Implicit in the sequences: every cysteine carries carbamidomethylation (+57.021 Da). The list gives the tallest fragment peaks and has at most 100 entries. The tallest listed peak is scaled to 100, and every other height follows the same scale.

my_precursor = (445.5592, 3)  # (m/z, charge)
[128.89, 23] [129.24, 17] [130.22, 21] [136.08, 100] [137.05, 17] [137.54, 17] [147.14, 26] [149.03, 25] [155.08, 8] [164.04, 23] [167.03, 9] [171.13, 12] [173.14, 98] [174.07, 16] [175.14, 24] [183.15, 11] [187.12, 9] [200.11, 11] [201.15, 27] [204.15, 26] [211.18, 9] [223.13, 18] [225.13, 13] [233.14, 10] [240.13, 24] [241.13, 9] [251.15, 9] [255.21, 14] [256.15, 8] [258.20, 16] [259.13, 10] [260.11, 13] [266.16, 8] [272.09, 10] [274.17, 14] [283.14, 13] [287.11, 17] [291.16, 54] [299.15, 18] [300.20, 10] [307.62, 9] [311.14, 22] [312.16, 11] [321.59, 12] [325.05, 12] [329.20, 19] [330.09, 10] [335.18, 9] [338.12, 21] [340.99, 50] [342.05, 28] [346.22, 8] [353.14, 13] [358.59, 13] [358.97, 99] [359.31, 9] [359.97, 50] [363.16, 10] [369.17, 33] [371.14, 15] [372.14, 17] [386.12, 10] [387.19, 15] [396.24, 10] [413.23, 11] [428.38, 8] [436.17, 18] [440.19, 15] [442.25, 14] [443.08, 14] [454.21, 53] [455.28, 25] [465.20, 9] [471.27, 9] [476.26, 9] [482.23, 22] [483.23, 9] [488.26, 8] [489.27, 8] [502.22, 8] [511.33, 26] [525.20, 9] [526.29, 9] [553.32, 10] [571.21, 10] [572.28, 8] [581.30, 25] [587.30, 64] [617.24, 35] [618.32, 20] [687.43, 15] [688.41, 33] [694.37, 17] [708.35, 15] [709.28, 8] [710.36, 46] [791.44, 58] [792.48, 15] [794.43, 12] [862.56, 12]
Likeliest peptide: EKEIAFYYSGK
Chance of being right: 99%
Elemental formula: C63H91N13O19
Monoisotopic mass: 1333.6554 Da
Mass error: +0.3 ppm
Bonds covered: 8 of 10
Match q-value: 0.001
Species: Trichodesmium erythraeum
Observed mass: 1333.656 Da
Residues the ladder does not order: E1-K2, I4-A5
Annotated peaks: 136.08 -> imm. Y; 147.14 -> y1; 187.12 -> y2-NH3; 204.15 -> y2; 240.13 -> b2-H2O; 258.20 -> b2; 274.17 -> y3-NH3; 291.16 -> y3; 369.17 -> b3-H2O; 387.19 -> b3; 436.17 -> y4-H2O; 454.21 -> y4; 482.23 -> b4-H2O; 571.21 -> b5; 617.24 -> y5

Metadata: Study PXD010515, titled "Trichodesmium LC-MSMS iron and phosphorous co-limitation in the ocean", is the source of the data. The sample material stems from Trichodesmium erythraeum IMS101. Recorded for this sample: strain: IMS101. Proteins were digested with trypsin. Data were collected on Orbitrap Fusion. Expect fragment mass errors of up to 0.5 m/z.